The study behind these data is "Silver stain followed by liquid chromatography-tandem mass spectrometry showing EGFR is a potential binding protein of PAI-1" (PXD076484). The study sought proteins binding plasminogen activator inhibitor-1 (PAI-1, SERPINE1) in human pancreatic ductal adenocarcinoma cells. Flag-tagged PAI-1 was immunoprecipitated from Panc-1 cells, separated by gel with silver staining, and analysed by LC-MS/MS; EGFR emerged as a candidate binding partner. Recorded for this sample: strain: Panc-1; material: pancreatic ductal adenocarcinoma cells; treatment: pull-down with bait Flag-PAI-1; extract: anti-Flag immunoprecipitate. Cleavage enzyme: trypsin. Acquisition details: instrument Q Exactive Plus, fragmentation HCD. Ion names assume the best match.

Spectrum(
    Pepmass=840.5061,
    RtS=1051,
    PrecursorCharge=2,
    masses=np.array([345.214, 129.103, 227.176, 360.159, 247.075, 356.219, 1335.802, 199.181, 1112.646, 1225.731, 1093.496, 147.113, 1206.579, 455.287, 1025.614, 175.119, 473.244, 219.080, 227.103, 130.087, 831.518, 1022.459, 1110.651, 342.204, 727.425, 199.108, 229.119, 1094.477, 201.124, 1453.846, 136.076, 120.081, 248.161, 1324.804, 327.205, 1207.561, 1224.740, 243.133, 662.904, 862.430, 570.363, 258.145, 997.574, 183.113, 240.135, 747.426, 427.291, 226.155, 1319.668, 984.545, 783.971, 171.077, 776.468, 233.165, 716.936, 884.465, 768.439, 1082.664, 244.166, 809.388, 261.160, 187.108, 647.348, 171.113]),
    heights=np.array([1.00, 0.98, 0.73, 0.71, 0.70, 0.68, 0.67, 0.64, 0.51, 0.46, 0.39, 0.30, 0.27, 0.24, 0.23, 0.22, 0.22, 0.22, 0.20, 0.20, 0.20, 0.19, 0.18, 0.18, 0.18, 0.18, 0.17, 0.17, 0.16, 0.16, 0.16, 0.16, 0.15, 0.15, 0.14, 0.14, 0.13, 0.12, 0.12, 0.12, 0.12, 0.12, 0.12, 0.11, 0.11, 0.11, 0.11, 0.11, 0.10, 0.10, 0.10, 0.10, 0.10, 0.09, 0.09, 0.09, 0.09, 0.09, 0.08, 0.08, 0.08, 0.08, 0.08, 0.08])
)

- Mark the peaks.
  y(1)+: 147.113
y(2)+: 248.161
y(3)+: 345.214
y(5)+: 570.363
y(9)+: 1025.614
y(10)+: 1112.646
y(11)+: 1225.731
y(12)+: 1324.804
y(12)++: 662.904
y(13)+: 1453.846
y(13)++: 727.425
y(14)++: 783.971
b(2)+: 227.176
b(3)+: 356.219
b(4)+: 455.287
b(9)+: 997.574
b(10)+: 1110.651
b(12)+: 1335.802
b(13)++: 716.936
y(1)-H2O+: 129.103
y(1)-NH3+: 130.087
y(3)-H2O+: 327.205
a(2)+: 199.181
a(4)+: 427.291
a(10)+: 1082.664
PT-CO internal: 171.113
LS-H2O internal: 183.113
PT internal: 199.108
LS internal: 201.124
PK internal: 226.155
EV internal: 229.119
LSG-H2O internal: 240.135
LE internal: 243.133
LSG internal: 258.145
LEV internal: 342.204

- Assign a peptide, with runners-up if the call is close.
  LLEVLSGERLPKPTK (99%)

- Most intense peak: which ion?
  The m/z 345.214 peak is y(3)+, meaning the last 3 residues (PTK), charge 1+.

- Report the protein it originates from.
  Spectrin beta chain, non-erythrocytic 1 (SPTBN1, Q01082), residues 91 to 105.